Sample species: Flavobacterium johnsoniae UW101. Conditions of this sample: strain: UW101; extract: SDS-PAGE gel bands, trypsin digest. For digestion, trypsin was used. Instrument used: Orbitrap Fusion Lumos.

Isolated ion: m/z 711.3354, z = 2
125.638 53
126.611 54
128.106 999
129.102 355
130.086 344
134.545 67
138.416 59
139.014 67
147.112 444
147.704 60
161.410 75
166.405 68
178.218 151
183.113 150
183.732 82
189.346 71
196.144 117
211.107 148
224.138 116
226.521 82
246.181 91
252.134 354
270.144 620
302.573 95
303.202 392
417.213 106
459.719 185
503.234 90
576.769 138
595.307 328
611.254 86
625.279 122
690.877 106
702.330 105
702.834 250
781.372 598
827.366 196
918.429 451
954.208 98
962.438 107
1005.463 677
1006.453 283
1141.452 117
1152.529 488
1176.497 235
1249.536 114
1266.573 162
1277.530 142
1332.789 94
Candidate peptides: {"(+42.01)-INFSHADYEGVK": 0.85}
PTMs: acetylation on the N-terminus | Calculated monoisotopic mass: 1420.6623 Da | Matched intensity: 73% | Cleavages seen: 9 of 11 | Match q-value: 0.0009 | Protein match: Pyruvate kinase (Fjoh_1141, A5FKV1) | Location: 36-47
Fragment matches: 147.112 = y1, 246.181 = y2, 303.202 = y3, 595.307 = y5, 781.372 = y7, 918.429 = y8, 459.719 = y8^2, 1005.463 = y9, 503.234 = y9^2, 1152.529 = y10, 576.769 = y10^2, 1266.573 = y11, 270.144 = b2, 417.213 = b3, 827.366 = b7, 1176.497 = b10, 129.102 = y1-H2O, 130.086 = y1-NH3, 1249.536 = y11-NH3, 625.279 = y11-NH3^2, 252.134 = b2-H2O, 128.106 = a1, 702.330 = prec-H2O^2